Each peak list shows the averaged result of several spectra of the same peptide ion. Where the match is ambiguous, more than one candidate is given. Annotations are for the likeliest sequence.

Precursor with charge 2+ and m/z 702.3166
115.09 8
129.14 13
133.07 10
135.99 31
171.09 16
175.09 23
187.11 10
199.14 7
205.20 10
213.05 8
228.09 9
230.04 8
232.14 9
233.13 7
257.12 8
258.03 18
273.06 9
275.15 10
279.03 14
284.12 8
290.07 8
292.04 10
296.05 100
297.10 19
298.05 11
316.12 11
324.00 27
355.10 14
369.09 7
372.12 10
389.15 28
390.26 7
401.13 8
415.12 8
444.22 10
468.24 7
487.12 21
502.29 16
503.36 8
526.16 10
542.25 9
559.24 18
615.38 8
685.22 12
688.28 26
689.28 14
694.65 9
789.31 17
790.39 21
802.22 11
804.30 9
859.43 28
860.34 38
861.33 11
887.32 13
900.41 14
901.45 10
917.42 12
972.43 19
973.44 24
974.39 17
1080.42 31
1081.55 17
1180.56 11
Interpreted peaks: 133.07 a1, 135.99 Y immonium, 257.12 y2-H2O, 258.03 y2-NH3, 275.15 y2, 296.05 a2, 324.00 b2, 372.12 y3-NH3, 389.15 y3, 390.26 y3 isotope, 487.12 b3, 502.29 y4, 542.25 y5-NH3, 559.24 y5, 688.28 y6, 689.28 y6 isotope, 789.31 y7, 900.41 y8-NH3, 901.45 y8-NH3 isotope, 917.42 y8, 1080.42 y9, 1081.55 y9 isotope
Potential peptides:
  C[Carbamidomethyl]YYQTEGLNQK (0.99)
Monoisotopic mass: 1402.6187 Da
Order not fixed by the main ion series: C1-Y2, Q10-K11

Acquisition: Sampled organism(s): Zea mays. Fragment ions were generated by HCD. Fragment tolerance: 0.5 m/z.